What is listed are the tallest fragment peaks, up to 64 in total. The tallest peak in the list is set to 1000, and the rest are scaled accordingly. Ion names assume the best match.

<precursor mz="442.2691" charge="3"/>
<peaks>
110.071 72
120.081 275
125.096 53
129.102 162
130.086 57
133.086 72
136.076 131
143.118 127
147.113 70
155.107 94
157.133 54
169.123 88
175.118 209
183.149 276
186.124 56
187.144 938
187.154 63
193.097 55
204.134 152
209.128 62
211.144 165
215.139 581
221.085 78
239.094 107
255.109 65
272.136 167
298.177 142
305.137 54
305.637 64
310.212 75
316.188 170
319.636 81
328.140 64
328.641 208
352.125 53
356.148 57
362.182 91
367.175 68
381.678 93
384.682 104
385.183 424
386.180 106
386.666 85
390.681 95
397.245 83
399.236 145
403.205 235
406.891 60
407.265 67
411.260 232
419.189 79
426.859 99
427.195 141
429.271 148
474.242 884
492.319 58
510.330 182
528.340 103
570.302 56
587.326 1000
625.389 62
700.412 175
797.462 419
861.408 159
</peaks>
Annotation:
y1: 175.118
int. PL-CO: 183.149
a2: 187.144
int. PL: 211.144
b2: 215.139
y2-NH3: 272.136
b3-H2O: 298.177
int. LVP: 310.212
b3: 316.188
y3-NH3: 386.180
y7++: 399.236
y3: 403.205
b4-H2O: 411.260
b4: 429.271
y4: 474.242
b5-H2O: 510.330
b5: 528.340
y5-NH3: 570.302
y5: 587.326
b6: 625.389
y6: 700.412
y7: 797.462
ID: TLTLVPLLANNR (confidence 99%)
Calculated monoisotopic mass: 1323.7874 Da; Protein match: S-arrestin (SAG, P08168); Residues: 277-288; Residues the ladder does not order: T1-L2

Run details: Organism of origin: Bos taurus. Limited proteolysis coupled to mass spectrometry (LiP-MS) was used to map structural changes in the rod cyclic nucleotide-gated channel when it binds calmodulin, directly in native bovine rod outer segment membranes. Membrane suspensions were incubated with increasing amounts of calmodulin (0-3 ug) and briefly digested with proteinase K (LiP), or mock-treated with water as trypsin-only controls, in quadruplicates. Conditions of this sample: material: rod outer segment membranes. Proteolysis was carried out with trypsin. Tandem mass spectra were obtained on Orbitrap Exploris 480 by means of HCD fragmentation.